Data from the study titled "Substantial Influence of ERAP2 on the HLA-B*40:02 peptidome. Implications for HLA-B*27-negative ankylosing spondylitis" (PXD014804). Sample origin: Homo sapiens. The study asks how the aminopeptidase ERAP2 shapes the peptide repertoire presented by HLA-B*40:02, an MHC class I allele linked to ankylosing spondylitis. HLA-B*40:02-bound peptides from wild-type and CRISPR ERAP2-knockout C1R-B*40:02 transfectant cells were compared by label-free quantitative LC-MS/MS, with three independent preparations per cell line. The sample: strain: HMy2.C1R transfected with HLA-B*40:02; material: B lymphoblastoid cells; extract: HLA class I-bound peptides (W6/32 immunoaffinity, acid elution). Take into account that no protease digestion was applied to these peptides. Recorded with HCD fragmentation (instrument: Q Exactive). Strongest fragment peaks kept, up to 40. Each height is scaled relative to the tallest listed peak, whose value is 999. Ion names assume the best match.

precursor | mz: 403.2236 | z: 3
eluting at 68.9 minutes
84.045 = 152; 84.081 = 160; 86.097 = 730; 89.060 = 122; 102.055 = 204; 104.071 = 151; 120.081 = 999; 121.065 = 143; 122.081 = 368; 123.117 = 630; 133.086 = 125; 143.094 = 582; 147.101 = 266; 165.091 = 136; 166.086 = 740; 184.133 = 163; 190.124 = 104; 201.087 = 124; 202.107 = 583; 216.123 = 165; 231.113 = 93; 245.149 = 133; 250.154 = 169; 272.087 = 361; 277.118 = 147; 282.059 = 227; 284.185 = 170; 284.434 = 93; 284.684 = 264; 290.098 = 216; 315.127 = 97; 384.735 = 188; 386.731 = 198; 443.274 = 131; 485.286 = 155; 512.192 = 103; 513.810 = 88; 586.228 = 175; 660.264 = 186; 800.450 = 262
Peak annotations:
* 166.086 = y1
* 800.450 = b7
* 277.118 = y2-18
* 121.065 = b2-17^2+
* 84.045 = Imm-E-18
* 84.081 = Imm-K-17
* 86.097 = Imm-L/I
* 102.055 = Imm-E
* 120.081 = Imm-F
Proposed peptide: KEKLDSVIEF (low)